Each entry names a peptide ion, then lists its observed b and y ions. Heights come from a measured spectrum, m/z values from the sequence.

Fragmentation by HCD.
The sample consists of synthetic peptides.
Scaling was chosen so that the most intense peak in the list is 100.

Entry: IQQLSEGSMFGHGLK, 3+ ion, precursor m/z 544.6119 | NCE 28
	147.113(16) "y1"
	242.150(100) "b2"
	260.197(6) "y2"
	317.218(19) "y3"
	329.687(9) "y6++"
	370.208(30) "b3"
	395.207(12) "y7++"
	438.723(7) "y8++"
	454.277(12) "y4"
	467.234(27) "y9++"
	483.293(7) "b4"
	511.299(39) "y5"
	531.755(9) "y10++"
	575.271(54) "y11++"
	631.814(49) "y12++"
	658.367(60) "y6"
	695.843(66) "y13++"
	743.361(3) "b14++"
	756.389(3) "b7"
	759.872(19) "y14++"
	789.408(25) "y7"
	843.421(10) "b8"
	876.440(21) "y8"
	933.461(54) "y9"
	1062.504(13) "y10"
	1149.536(43) "y11"
	1262.620(6) "y12"

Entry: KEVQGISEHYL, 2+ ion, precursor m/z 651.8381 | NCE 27
	132.102(2) "y1"
	258.145(5) "b2"
	295.165(25) "y2"
	357.213(13) "b3"
	432.224(17) "y3"
	485.272(4) "b4"
	504.759(100) "b9++"
	561.267(2) "y4"
	586.291(52) "b10++"
	648.299(19) "y5"
	655.377(11) "b6"
	742.409(3) "b7"
	761.383(5) "y6"
	818.404(26) "y7"
	871.452(26) "b8"
	946.463(11) "y8"
	1008.511(38) "b9"
	1045.531(30) "y9"
	1174.574(19) "y10"

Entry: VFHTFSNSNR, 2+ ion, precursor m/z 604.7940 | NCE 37
	175.119(38) "y1"
	247.144(3) "b2"
	376.194(3) "y3"
	384.203(24) "b3"
	481.726(12) "y8++"
	490.237(4) "y4"
	577.269(32) "y5"
	724.337(73) "y6"
	825.385(100) "y7"
	962.444(28) "y8"
	1109.512(3) "y9"

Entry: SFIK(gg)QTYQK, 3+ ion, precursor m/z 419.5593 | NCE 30
	147.113(65) "y1"
	235.108(100) "b2"
	275.171(41) "y2"
	295.668(5) "b4++"
	348.192(13) "b3"
	438.235(64) "y3"
	455.243(31) "y6++"
	511.785(32) "y7++"
	539.282(78) "y4"
	667.341(61) "y5"
	909.479(39) "y6"

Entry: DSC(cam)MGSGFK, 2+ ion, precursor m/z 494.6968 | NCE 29
	147.113(14) "y1"
	203.066(14) "b2"
	294.181(6) "y2"
	351.203(11) "y3"
	363.097(13) "b3"
	393.667(18) "y7++"
	437.183(3) "y8++"
	438.235(11) "y4"
	495.256(100) "y5"
	626.297(77) "y6"
	786.327(56) "y7"
	873.359(2) "y8"